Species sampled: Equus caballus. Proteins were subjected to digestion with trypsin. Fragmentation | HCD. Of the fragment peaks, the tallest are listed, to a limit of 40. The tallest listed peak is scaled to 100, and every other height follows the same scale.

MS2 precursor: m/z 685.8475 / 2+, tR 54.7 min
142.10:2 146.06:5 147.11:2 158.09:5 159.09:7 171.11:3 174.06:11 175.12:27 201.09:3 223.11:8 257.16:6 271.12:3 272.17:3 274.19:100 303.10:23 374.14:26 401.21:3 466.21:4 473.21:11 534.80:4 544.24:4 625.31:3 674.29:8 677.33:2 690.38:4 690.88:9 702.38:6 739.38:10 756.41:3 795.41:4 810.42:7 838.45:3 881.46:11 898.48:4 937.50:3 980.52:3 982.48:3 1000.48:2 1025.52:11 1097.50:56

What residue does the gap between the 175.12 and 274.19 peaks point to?
Delta = 99.07; match: valine (V) (residue mass 99.07).

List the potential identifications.
[Acetyl]-MEAVAAPNRDVR (99%)

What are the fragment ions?
146.06 -> a1, 158.09 -> y1-NH3, 171.11 -> AV internal, 174.06 -> b1, 175.12 -> y1, 201.09 -> EA internal, 257.16 -> y2-NH3, 274.19 -> y2, 303.10 -> b2, 374.14 -> b3, 473.21 -> b4, 534.80 -> y10^2, 544.24 -> b5, 677.33 -> precursor-NH3^2, 739.38 -> y6-NH3, 756.41 -> y6, 810.42 -> y7-NH3, 881.46 -> y8-NH3, 898.48 -> y8, 980.52 -> y9-NH3, 982.48 -> b9, 1097.50 -> b10

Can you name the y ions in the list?
y1, y2, y6, y8 and y10.